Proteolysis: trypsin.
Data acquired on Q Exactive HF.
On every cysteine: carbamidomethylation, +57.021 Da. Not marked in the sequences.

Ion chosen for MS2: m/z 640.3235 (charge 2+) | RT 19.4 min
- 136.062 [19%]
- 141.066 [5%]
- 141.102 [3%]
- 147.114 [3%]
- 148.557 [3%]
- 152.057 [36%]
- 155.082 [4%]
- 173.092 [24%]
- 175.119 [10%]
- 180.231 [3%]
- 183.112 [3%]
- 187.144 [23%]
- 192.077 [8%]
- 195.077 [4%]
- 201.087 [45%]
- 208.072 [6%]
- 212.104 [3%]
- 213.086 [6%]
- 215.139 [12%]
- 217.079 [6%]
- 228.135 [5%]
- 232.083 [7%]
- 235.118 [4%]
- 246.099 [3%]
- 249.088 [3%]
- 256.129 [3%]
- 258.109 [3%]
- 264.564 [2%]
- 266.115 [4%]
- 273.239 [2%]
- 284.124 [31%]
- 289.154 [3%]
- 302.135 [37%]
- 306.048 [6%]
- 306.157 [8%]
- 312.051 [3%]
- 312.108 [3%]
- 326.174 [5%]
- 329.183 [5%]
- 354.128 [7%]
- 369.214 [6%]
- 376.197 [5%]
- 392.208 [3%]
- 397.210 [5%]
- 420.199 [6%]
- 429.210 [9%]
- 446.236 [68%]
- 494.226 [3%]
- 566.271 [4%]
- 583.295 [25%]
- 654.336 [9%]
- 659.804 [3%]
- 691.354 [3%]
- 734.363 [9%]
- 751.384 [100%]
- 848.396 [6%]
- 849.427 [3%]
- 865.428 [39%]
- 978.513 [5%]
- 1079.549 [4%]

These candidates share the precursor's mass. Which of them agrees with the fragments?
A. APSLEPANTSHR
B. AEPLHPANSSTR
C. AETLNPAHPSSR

Answer: C
Compare the matched b and y ions: 3 for A, 3 for B and 10 for C.

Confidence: 99%
Peak identities:
751.384: y7
446.236: y4
201.087: b2
865.428: y8
302.135: b3
284.124: b3-H2O
583.295: y5
173.092: a2
187.144: int(TL-CO)
215.139: int(TL)
175.119: y1
429.210: y4-NH3
734.363: y7-NH3
654.336: y6
306.157: int(PAH)
420.199: int(NPAH)
848.396: y8-NH3
329.183: int(TLN)
376.197: y7++
228.135: int(LN)
978.513: y9
397.210: b4-H2O
235.118: int(HP)
566.271: y5-NH3
212.104: int(NP)